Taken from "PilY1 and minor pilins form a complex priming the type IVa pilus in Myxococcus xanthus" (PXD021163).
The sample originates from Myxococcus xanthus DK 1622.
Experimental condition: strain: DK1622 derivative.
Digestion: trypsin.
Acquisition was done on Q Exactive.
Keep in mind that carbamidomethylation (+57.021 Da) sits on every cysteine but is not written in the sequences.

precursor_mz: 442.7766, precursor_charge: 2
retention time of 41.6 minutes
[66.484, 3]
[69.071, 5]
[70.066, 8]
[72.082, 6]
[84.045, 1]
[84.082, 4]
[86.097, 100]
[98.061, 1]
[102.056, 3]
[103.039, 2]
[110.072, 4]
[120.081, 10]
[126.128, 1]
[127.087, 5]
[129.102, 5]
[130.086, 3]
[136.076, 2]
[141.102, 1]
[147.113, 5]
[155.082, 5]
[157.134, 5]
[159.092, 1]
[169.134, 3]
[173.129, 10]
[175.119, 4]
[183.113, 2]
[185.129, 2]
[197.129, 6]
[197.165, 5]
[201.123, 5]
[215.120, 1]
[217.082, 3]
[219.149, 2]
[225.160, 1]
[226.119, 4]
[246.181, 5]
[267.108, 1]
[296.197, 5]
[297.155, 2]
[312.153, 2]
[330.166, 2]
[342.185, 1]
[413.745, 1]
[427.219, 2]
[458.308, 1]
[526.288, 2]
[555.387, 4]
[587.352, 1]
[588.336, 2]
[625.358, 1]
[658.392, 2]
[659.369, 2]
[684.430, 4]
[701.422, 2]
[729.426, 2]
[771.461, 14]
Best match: ISELPVVK
Conf.: 0.95
Calculated monoisotopic mass: 883.5379 Da
Mass error: +0.9 ppm
Intensity explained: 70%
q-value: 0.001
Protein: Polyketide synthase (MXAN_4297, Q1D4F1)
Species: Myxococcus xanthus
Assigned peaks:
immonium P 70.066
immonium V 72.082
immonium E-H2O 84.045
immonium K-NH3 84.082
immonium L/I 86.097
immonium E 102.056
y1-H2O 129.102
y1-NH3 130.086
y1 147.113
int. PV-CO 169.134
a2 173.129
b2-H2O 183.113
int. PV 197.129
b2 201.123
int. SE 217.082
y2 246.181
int. PVV 296.197
b3-H2O 312.153
b3 330.166
int. SELP 427.219
y5 555.387
y6 684.430
y7 771.461